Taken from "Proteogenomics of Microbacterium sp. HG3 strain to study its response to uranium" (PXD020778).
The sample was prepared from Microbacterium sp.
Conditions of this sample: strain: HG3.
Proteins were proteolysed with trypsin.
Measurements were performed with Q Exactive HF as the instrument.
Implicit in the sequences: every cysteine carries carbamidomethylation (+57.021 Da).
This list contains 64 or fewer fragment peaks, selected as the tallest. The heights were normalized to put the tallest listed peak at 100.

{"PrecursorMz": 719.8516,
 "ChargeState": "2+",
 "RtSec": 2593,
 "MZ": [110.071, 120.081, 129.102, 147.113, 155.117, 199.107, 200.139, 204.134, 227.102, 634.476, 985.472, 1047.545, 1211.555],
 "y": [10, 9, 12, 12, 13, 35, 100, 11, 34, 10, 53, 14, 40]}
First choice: NLPEPVHFDADGK
Conf.: strong
Elemental formula: C64H95N17O21 | Calculated mass: 1437.6888 Da | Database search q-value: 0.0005
Ions assigned:
ion	m/z
Imm-H	110.07
Imm-F	120.08
y1-H2O	129.10
y1	147.11
PE-CO internal	199.11
a2	200.14
y2	204.13
PE internal	227.10
y9	985.47
y11	1211.56